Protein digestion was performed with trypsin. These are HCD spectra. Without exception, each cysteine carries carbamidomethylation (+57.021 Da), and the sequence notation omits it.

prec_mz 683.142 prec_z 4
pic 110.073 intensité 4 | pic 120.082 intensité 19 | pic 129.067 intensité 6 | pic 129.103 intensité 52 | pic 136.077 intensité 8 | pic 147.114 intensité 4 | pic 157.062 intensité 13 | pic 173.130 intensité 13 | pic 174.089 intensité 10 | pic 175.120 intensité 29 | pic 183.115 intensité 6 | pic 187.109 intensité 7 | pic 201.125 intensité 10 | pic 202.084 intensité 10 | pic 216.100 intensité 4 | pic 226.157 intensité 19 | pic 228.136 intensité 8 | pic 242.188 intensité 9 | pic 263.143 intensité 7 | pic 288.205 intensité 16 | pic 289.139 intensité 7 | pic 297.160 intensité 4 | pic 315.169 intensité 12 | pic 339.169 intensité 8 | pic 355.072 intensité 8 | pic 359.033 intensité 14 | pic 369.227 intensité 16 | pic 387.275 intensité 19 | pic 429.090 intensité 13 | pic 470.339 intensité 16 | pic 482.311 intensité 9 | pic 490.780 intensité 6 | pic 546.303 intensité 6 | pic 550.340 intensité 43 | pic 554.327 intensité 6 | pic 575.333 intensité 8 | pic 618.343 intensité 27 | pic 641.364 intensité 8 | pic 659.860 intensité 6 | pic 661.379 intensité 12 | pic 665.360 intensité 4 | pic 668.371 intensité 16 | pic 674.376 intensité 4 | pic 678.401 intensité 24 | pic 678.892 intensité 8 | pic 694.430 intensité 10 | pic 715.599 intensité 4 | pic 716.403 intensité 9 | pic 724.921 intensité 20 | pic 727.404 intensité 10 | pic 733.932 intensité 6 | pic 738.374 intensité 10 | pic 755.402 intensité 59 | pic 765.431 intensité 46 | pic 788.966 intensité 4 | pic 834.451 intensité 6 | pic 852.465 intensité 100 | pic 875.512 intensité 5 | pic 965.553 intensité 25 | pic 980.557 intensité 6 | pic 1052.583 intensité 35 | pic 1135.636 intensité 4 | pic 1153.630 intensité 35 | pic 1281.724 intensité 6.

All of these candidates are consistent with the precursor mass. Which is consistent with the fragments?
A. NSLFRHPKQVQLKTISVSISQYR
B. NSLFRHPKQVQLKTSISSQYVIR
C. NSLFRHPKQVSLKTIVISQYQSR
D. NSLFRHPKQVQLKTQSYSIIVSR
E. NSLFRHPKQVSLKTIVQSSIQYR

It is B, NSLFRHPKQVQLKTSISSQYVIR. For the b and y ions, the match counts are 16 for A, 23 for B, 9 for C, 16 for D and 9 for E.

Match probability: 99%
Fragment matches:
* 110.07 = Imm-H
* 120.08 = Imm-F
* 136.08 = Imm-Y
* 173.13 = int. SL-CO
* 174.09 = a2
* 175.12 = y1
* 183.12 = int. SL-H2O
* 201.13 = int. SL
* 202.08 = b2
* 216.10 = int. SQ
* 226.16 = int. PK
* 228.14 = int. QV
* 242.19 = int. LK
* 263.14 = int. YV
* 288.21 = y2
* 297.16 = b3-H2O
* 315.17 = b3
* 387.28 = y3
* 490.78 = b8 2+
* 550.34 = y4
* 554.33 = int. LFRH
* 618.34 = b5
* 641.36 = y11 2+
* 659.86 = b11-NH3 2+
* 661.38 = y5-NH3
* 668.37 = b11 2+
* 678.40 = y5
* 694.43 = int. PKQVQL
* 716.40 = b12-NH3 2+
* 724.92 = b12 2+
* 727.40 = b19 3+
* 738.37 = b6-NH3
* 755.40 = b6
* 765.43 = y6
* 788.97 = b13 2+
* 834.45 = b7-H2O
* 852.47 = y7
* 875.51 = y15 2+
* 965.55 = y8
* 980.56 = b8
* 1052.58 = y9
* 1153.63 = y10
* 1281.72 = y11